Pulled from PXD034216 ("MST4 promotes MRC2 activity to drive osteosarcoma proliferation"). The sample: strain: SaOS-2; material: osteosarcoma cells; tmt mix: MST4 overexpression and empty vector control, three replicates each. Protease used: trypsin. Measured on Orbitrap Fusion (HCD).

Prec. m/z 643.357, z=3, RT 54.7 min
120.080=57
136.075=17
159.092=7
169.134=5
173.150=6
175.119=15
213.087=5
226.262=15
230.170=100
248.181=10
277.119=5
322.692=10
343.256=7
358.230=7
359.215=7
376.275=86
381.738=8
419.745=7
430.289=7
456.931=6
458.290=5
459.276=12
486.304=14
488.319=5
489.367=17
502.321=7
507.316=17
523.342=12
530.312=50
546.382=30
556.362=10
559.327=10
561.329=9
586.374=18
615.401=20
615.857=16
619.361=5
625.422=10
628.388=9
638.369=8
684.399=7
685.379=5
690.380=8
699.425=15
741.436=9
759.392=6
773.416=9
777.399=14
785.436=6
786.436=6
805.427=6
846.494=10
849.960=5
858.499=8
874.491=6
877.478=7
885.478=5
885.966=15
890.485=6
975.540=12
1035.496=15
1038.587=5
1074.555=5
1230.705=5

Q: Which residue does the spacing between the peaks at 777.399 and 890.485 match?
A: Observed 113.086, residue mass 113.084, matched to leucine or isoleucine (L/I).

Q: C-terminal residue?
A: Arginine (R)

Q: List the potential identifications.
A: [TMT6plex]-ESLMSLFEETK[TMT6plex]R - near certain, 99%

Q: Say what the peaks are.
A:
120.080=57 [F immonium]
136.075=17 [unknown]
159.092=7 [unknown]
169.134=5 [unknown]
173.150=6 [unknown]
175.119=15 [y1]
213.087=5 [unknown]
226.262=15 [unknown]
230.170=100 [cleaved tag]
248.181=10 [unknown]
277.119=5 [unknown]
322.692=10 [unknown]
343.256=7 [unknown]
358.230=7 [unknown]
359.215=7 [b1]
376.275=86 [unknown]
381.738=8 [y4^2]
419.745=7 [unknown]
430.289=7 [unknown]
456.931=6 [unknown]
458.290=5 [unknown]
459.276=12 [unknown]
486.304=14 [unknown]
488.319=5 [unknown]
489.367=17 [unknown]
502.321=7 [unknown]
507.316=17 [unknown]
523.342=12 [unknown]
530.312=50 [unknown]
546.382=30 [unknown]
556.362=10 [unknown]
559.327=10 [b3]
561.329=9 [unknown]
586.374=18 [unknown]
615.401=20 [unknown]
615.857=16 [unknown]
619.361=5 [unknown]
625.422=10 [unknown]
628.388=9 [unknown]
638.369=8 [unknown]
684.399=7 [unknown]
685.379=5 [y9^2]
690.380=8 [b4]
699.425=15 [unknown]
741.436=9 [unknown]
759.392=6 [b5-H2O]
773.416=9 [unknown]
777.399=14 [b5]
785.436=6 [y11^2]
786.436=6 [unknown]
805.427=6 [unknown]
846.494=10 [unknown]
849.960=5 [unknown]
858.499=8 [unknown]
874.491=6 [y5-NH3]
877.478=7 [b11^2]
885.478=5 [unknown]
885.966=15 [unknown]
890.485=6 [b6]
975.540=12 [unknown]
1035.496=15 [unknown]
1038.587=5 [y6]
1074.555=5 [unknown]
1230.705=5 [unknown]

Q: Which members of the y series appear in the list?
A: y1, y4, y6, y9 and y11.